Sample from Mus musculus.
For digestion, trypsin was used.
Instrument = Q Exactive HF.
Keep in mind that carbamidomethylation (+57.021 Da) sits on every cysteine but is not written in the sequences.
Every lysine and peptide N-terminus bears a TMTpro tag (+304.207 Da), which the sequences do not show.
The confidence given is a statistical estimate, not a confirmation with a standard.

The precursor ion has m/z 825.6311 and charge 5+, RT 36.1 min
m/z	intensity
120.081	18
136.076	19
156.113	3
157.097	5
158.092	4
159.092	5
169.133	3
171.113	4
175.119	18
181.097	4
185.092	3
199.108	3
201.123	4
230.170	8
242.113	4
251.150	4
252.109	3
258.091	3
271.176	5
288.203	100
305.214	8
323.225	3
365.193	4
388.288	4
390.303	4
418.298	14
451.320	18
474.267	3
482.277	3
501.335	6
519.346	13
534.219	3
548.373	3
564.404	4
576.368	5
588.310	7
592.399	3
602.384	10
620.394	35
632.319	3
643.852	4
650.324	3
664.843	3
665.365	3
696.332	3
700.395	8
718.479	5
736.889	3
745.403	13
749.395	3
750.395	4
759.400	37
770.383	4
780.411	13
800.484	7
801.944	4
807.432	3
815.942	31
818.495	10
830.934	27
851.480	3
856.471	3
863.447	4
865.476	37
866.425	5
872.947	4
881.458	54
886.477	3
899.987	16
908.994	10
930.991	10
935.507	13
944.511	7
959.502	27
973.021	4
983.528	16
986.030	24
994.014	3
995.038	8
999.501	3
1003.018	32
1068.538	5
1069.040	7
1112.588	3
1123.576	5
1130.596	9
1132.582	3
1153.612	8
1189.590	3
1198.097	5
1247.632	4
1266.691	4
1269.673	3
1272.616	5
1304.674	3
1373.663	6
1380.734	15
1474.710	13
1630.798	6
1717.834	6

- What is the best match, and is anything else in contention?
  LTTPTYGDLNHLVSATMSGVTTCLRFPGQLNADLR
Conf.: 99%

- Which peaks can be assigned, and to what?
  175.119 (y1+), 288.203 (y2+), 474.267 (y4+), 588.310 (y5+), 886.477 (y8+), 983.528 (y9+), 1130.596 (y10+), 643.852 (y11++), 700.395 (y12++), 780.411 (y13++), 830.934 (y14++), 881.458 (y15++), 930.991 (y16++), 959.502 (y17++), 1003.018 (y18++), 1068.538 (y19++), 1198.097 (y22++), 1247.632 (y23++), 418.298 (b1+), 519.346 (b2+), 620.394 (b3+), 818.495 (b5+), 1153.612 (b8+), 1266.691 (b9+), 1380.734 (b10+), 759.400 (b11++), 815.942 (b12++), 865.476 (b13++), 908.994 (b14++), 944.511 (b15++), 995.038 (b16++), 1132.582 (b19++), 158.092 (y1-NH3+), 271.176 (y2-NH3+), 1112.588 (y10-H2O+), 1269.673 (y11-NH3+), 872.947 (y15-NH3++), 994.014 (y18-H2O++), 1189.590 (y22-NH3++), 501.335 (b2-H2O+), 602.384 (b3-H2O+), 800.484 (b5-H2O+), 750.395 (b11-H2O++), 807.432 (b12-NH3++), 856.471 (b13-H2O++), 899.987 (b14-H2O++), 935.507 (b15-H2O++), 986.030 (b16-H2O++), 1123.576 (b19-H2O++), 390.303 (a1+), 592.399 (a3+), 157.097 (internal-GV), 171.113 (internal-TP-CO), 181.097 (internal-TP-H2O), 199.108 (internal-TP), 201.123 (internal-VT), 251.150 (internal-HL), 252.109 (internal-NH), 365.193 (internal-LNH), 534.219 (internal-PTYGD), 120.081 (immonium F), 136.076 (immonium Y), 305.214 (cleaved tag), 1069.040 (y19++ M+1)